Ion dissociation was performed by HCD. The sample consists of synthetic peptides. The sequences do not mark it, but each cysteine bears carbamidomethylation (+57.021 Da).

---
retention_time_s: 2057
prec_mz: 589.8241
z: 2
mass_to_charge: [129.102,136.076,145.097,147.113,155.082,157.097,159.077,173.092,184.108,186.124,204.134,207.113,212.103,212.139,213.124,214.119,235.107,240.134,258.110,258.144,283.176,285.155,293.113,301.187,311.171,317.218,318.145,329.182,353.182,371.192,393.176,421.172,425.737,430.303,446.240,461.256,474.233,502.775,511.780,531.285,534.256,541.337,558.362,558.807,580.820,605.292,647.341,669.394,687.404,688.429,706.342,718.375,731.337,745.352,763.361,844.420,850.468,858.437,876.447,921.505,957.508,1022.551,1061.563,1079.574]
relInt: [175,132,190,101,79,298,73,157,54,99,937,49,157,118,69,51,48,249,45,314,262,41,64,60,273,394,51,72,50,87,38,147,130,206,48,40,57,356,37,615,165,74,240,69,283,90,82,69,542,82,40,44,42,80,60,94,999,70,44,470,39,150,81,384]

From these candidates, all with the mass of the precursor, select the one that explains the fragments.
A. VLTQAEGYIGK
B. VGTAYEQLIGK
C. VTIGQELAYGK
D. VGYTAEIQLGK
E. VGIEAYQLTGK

B. Count the b and y ions that match: 4 for A, 16 for B, 3 for C, 9 for D and 6 for E.

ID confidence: 0.99
Peak assignments: {"147.113": "y1", "204.134": "y2", "317.218": "y3", "430.303": "y4", "558.362": "y5", "687.404": "y6", "850.468": "y7", "425.737": "y7(2+)", "921.505": "y8", "461.256": "y8(2+)", "1022.551": "y9", "511.780": "y9(2+)", "1079.574": "y10", "157.097": "b2", "258.144": "b3", "329.182": "b4", "186.124": "y2-H2O", "541.337": "y5-NH3", "669.394": "y6-H2O", "502.775": "y9-H2O(2+)", "1061.563": "y10-H2O", "531.285": "y10-H2O(2+)", "240.134": "b3-H2O", "311.171": "b4-H2O", "474.233": "b5-H2O", "731.337": "b7-H2O", "844.420": "b8-H2O", "957.508": "b9-H2O", "129.102": "a2", "301.187": "a4", "580.820": "prec-H2O(2+)", "145.097": "TA-CO internal", "155.082": "TA-H2O internal", "159.077": "GT internal", "173.092": "TA internal", "207.113": "AY-CO internal", "235.107": "AY internal", "258.110": "EQ internal", "293.113": "YE internal", "353.182": "EQL-H2O internal", "371.192": "EQL internal", "393.176": "GTAY internal", "421.172": "YEQ internal", "534.256": "YEQL internal", "136.076": "immonium Y"}